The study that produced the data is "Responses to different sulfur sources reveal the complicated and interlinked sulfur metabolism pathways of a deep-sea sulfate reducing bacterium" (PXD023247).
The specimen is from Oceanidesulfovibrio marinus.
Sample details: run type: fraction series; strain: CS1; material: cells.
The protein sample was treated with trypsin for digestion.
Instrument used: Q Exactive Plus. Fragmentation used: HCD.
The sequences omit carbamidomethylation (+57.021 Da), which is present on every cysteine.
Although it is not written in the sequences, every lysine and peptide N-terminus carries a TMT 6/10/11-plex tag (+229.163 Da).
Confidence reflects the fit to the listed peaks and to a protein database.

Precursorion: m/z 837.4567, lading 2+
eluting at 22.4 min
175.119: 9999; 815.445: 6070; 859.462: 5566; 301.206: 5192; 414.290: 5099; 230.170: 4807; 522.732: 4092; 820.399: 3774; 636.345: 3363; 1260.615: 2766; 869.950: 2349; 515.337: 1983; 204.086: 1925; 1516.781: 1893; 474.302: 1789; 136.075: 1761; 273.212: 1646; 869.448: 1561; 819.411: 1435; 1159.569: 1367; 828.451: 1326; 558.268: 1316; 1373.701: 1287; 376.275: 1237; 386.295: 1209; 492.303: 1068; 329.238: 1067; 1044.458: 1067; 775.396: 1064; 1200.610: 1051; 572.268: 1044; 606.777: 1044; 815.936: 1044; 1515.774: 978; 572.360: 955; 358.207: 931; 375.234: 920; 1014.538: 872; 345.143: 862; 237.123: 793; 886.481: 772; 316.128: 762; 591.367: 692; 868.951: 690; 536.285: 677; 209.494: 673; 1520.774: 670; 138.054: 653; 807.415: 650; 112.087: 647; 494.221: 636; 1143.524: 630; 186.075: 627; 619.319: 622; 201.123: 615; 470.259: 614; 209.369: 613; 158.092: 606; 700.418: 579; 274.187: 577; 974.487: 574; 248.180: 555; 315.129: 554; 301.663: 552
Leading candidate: AITGGADAQGEVTVR, firm
Chemical formula: C67[13C]4H121N20[15N]O25; Theoretical neutral mass: 1672.8947 Da; Matched intensity: 57%; Bond coverage: 12 of 14; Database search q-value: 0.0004; Protein match: 2-isopropylmalate synthase (leuA, A0A6P1ZK87); Protein positions: 451-465; Species: Oceanidesulfovibrio marinus; Specificity: one end was not made by the enzyme; Residues the ladder does not order: G5-A6, G10-E11
Annotated peaks:
175.119: 9999 "y1"; 815.445: 6070 "b7"; 859.462: 5566 "y8"; 301.206: 5192 "b1"; 414.290: 5099 "b2"; 230.170: 4807 "intact tag"; 522.732: 4092 "?"; 820.399: 3774 "?"; 636.345: 3363 "?"; 1260.615: 2766 "y13"; 869.950: 2349 "?"; 515.337: 1983 "b3"; 204.086: 1925 "?"; 1516.781: 1893 "?"; 474.302: 1789 "y4"; 136.075: 1761 "?"; 273.212: 1646 "a1"; 869.448: 1561 "?"; 819.411: 1435 "?"; 1159.569: 1367 "y12"; 828.451: 1326 "prec-H2O^2+"; 558.268: 1316 "?"; 1373.701: 1287 "y14"; 376.275: 1237 "?"; 386.295: 1209 "a2"; 492.303: 1068 "?"; 329.238: 1067 "?"; 1044.458: 1067 "?"; 775.396: 1064 "?"; 1200.610: 1051 "b11"; 572.268: 1044 "?"; 606.777: 1044 "?"; 815.936: 1044 "?"; 1515.774: 978 "?"; 572.360: 955 "b4"; 358.207: 931 "y3-NH3"; 375.234: 920 "y3"; 1014.538: 872 "b9"; 345.143: 862 "?"; 237.123: 793 "?"; 886.481: 772 "b8"; 316.128: 762 "?"; 591.367: 692 "?"; 868.951: 690 "?"; 536.285: 677 "?"; 209.494: 673 "?"; 1520.774: 670 "?"; 138.054: 653 "?"; 807.415: 650 "?"; 112.087: 647 "imm(R-NH3)"; 494.221: 636 "?"; 1143.524: 630 "?"; 186.075: 627 "?"; 619.319: 622 "?"; 201.123: 615 "internal VT"; 470.259: 614 "?"; 209.369: 613 "?"; 158.092: 606 "y1-NH3"; 700.418: 579 "b6"; 274.187: 577 "y2"; 974.487: 574 "y9"; 248.180: 555 "?"; 315.129: 554 "internal DAQ"; 301.663: 552 "?"